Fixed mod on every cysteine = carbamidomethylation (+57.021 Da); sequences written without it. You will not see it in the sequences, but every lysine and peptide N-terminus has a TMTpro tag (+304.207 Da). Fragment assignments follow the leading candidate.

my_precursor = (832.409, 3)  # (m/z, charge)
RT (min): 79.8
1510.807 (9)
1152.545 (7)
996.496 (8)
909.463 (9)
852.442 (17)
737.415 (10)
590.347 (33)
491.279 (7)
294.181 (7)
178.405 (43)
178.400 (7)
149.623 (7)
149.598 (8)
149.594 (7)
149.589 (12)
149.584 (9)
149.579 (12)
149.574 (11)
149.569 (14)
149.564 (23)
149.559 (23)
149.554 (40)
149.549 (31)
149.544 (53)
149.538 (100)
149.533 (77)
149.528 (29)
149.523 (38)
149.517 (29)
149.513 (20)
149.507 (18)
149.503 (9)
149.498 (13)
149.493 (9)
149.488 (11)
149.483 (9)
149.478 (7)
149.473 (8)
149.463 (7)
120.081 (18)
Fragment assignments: {"b3": 590.347, "F immonium": 120.081, "b5": 852.442, "b4": 737.415, "b6": 909.463, "b7": 996.496, "b2": 491.279}
Candidate: DAVFDGSSCISPTIVQQFGY
How sure: 85%
Modified residues: only the fixed ones
Molecular formula: C105[13C]7H168N24[15N]2O36S
Explained intensity: 13%
Bond coverage: 6 of 19
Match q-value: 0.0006
Taxon: Homo sapiens
Termini: one end was not made by the enzyme

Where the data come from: Organism: Homo sapiens. Proteins were proteolysed with trypsin. Instrument = Orbitrap Fusion Lumos; fragmentation = HCD.